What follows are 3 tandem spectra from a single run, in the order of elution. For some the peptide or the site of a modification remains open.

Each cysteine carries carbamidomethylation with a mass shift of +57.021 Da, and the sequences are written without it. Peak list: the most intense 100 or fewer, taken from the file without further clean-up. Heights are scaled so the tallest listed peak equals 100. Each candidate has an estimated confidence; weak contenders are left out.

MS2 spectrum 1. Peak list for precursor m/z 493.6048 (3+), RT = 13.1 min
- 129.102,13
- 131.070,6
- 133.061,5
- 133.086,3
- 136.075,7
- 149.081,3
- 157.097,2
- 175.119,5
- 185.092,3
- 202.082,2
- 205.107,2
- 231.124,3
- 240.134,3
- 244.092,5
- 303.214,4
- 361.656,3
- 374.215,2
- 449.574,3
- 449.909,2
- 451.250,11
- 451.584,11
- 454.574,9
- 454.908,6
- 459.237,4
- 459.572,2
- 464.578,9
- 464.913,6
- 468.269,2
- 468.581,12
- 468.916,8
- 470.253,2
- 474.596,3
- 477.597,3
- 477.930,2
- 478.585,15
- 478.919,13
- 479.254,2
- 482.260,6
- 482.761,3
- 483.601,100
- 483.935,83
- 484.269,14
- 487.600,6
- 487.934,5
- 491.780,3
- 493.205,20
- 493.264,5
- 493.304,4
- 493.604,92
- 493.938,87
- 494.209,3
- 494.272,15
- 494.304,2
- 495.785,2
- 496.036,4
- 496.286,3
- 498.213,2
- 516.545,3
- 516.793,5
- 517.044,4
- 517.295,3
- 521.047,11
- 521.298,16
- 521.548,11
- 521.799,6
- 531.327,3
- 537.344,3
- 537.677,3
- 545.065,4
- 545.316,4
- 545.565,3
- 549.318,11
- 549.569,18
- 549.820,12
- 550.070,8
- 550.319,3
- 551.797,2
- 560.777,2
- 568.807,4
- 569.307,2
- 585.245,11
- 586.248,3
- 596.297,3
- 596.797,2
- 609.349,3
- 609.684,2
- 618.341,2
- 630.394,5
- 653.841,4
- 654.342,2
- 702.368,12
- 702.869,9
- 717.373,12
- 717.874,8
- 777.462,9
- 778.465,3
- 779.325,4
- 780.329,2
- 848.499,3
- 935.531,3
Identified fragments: no assignments
Top hit: no peptide assigned

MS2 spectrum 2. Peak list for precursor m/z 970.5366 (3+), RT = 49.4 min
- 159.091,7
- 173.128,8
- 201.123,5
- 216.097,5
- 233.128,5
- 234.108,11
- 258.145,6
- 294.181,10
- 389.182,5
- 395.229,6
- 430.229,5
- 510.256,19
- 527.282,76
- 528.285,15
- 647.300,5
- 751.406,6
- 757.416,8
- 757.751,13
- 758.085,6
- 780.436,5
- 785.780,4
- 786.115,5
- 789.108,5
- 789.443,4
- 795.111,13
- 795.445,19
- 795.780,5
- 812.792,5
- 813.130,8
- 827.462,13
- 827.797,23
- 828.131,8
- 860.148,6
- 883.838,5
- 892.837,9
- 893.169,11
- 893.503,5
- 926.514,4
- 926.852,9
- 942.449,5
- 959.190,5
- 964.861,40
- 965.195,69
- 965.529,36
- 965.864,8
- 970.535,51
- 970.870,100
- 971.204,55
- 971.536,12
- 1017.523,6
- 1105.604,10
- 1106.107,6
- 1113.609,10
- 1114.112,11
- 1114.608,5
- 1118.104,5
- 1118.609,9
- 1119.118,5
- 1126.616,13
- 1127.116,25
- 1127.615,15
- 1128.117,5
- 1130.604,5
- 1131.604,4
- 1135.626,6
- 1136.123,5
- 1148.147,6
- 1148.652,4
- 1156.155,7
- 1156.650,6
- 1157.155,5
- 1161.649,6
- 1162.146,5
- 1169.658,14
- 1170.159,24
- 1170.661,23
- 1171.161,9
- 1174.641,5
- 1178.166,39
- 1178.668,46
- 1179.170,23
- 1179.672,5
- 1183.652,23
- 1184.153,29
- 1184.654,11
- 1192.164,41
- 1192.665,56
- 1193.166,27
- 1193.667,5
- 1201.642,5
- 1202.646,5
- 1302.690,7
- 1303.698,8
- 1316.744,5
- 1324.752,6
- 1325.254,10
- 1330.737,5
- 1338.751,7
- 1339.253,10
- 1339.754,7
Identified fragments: no assignments
Top hit: no reliable match

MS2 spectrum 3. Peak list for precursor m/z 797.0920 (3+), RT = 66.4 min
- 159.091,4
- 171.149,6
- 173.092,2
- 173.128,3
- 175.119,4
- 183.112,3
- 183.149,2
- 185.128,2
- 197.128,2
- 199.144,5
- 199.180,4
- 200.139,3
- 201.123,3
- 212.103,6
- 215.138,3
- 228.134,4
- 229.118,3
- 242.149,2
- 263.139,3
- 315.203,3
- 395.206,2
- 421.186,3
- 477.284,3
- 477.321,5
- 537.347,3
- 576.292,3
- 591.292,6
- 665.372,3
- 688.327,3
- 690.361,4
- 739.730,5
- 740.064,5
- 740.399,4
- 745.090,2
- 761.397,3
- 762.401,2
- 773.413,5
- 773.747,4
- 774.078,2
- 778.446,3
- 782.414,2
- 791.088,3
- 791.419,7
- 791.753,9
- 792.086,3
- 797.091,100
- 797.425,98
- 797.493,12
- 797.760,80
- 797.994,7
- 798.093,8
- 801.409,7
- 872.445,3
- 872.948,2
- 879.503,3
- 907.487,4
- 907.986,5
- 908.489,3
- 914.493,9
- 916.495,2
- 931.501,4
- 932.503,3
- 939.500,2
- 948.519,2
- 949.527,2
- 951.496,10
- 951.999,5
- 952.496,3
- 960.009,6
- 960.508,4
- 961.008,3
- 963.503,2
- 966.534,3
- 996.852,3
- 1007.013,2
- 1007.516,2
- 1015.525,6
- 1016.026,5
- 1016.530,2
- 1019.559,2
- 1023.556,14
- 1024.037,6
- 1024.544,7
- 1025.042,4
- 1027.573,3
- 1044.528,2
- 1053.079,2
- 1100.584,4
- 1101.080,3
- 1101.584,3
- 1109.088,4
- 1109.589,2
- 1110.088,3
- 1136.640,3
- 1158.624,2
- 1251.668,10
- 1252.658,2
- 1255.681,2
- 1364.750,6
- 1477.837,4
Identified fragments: {"173.092": "b2", "175.119": "y1", "212.103": "b3-H2O", "576.292": "y4", "739.730": "y18^3", "740.064": "y18^3+i", "740.399": "y18^3+2i", "773.413": "y19^3", "773.747": "y19^3+i", "774.078": "y19^3+2i", "791.088": "p-H2O^3", "791.419": "p-NH3^3", "791.753": "p-NH3^3+i", "792.086": "p-NH3^3+2i", "797.091": "p^3", "797.425": "p^3+i", "797.760": "p^3+2i", "798.093": "p^3+3i", "907.487": "b16^2", "907.986": "y14-NH3^2", "908.489": "y14-NH3^2+i", "916.495": "y14^2", "951.496": "y15-NH3^2", "951.999": "y15-NH3^2+i", "952.496": "y15-NH3^2+2i", "960.009": "y15^2", "960.508": "y15^2+i", "961.008": "y15^2+2i", "1015.525": "y16-NH3^2", "1016.026": "y16-NH3^2+i", "1016.530": "y16-NH3^2+2i", "1024.037": "y16^2", "1024.544": "y16^2+i", "1025.042": "y16^2+2i", "1100.584": "y18-NH3^2", "1101.080": "y18-NH3^2+i", "1101.584": "y18-NH3^2+2i", "1109.088": "y18^2", "1109.589": "y18^2+i", "1110.088": "y18^2+2i"}
Top hit: ATGLQSCVMVIRILRDLCQR - 0.90
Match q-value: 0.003 | Source protein: Zinc-finger protein at 72D, isoform B (Zn72D, Q86BI3) | Position in protein: 708-727
Likely co-fragmented peptide: SAKAASGDLIIIDLGSTLTNFKR (3+), giving y5 665.372, b8 688.327, b9 801.409, y7 879.503, b10 914.493, y8 966.534, y9 1023.556, b11 1027.573, y10 1136.640, y11 1251.668, b13 1255.681, y12 1364.750, y13 1477.837

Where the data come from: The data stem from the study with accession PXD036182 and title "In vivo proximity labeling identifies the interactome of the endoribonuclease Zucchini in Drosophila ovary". This one is from Drosophila melanogaster. TurboID proximity labeling in Drosophila ovaries was used to map the proximal proteome of the piRNA biogenesis endoribonuclease Zucchini (Zuc). Biotinylated peptides from ovaries expressing Zuc-TurboID were compared with a control TurboID construct, here a nuclear export signal (NES) TurboID. Recorded for this sample: material: ovary; genotype: transgenic Zucchini-TurboID; treatment: bait: Zucchini-TurboID; extract: streptavidin-enriched biotinylated peptides. enzyme=trypsin. Mass spectrometer: Orbitrap Eclipse. Fragmentation method: HCD.